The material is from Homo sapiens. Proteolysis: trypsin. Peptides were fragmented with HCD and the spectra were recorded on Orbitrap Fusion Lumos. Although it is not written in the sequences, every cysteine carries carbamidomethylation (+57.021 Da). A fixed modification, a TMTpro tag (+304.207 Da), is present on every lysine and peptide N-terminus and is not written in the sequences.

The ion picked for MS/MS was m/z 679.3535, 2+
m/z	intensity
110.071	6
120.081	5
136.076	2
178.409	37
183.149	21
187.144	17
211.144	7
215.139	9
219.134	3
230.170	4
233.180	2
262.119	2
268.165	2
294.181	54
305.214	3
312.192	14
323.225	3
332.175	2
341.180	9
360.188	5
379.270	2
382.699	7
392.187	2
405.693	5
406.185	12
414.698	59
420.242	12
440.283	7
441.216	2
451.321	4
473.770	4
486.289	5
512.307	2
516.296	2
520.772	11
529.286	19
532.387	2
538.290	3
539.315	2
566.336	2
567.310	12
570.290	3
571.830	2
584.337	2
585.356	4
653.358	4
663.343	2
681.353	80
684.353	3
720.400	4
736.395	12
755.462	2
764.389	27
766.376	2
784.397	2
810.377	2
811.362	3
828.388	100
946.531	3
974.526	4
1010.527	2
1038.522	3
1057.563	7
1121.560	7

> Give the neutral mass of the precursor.
The calculation (m/z − 1.00728) × 2 returns 1356.692 Da.

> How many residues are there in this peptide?
9 residues in total.

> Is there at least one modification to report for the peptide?
Yep: oxidation on M4.

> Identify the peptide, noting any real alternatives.
DFNM[Oxidation]PLTIS - 99%

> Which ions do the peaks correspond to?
{"120.08": "imm. F", "219.13": "y2", "294.18": "internal PLT-18", "305.21": "tag ion", "312.19": "internal PLT", "420.24": "b1", "512.31": "y5-18", "539.32": "a2", "567.31": "b2", "653.36": "a3", "663.34": "b3-18", "681.35": "b3", "764.39": "b4-64", "810.38": "b4-18", "811.36": "b4-17", "828.39": "b4", "974.53": "b6-64", "1010.53": "a6", "1038.52": "b6", "1121.56": "b7-18"}